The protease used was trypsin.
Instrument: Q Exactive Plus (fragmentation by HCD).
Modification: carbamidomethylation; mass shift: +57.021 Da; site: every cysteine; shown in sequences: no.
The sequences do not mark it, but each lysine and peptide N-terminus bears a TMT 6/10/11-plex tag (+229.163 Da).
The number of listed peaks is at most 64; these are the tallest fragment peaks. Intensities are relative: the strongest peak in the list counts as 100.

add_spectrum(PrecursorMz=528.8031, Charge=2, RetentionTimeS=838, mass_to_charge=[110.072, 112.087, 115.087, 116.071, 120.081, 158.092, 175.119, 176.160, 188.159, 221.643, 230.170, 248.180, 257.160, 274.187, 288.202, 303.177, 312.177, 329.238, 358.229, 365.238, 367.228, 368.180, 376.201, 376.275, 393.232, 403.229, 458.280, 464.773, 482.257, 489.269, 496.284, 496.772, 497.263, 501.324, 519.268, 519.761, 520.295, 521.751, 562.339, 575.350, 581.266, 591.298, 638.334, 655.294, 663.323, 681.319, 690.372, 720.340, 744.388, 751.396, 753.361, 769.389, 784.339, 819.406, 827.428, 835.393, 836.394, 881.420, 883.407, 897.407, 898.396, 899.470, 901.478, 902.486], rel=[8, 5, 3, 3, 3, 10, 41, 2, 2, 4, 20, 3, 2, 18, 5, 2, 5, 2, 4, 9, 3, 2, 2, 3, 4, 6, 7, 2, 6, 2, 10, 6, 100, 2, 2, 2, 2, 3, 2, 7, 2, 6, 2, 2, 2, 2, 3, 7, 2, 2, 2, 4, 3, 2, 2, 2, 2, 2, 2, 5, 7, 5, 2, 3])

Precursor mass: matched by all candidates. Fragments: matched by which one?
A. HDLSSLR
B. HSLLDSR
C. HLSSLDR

A. Matched b and y ions stand at 7 for A, 3 for B and 4 for C.

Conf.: 95%
Peak annotations:
ion	m/z
imm(H)	110.07
imm(R-NH3)	112.09
y1-NH3	158.09
y1	175.12
tag ion	230.17
y2	288.20
b1	367.23
b5-H2O²⁺	376.20
b2	482.26
p-NH3²⁺	520.30
y5	575.35
y6	690.37
b5-H2O	751.40
b5	769.39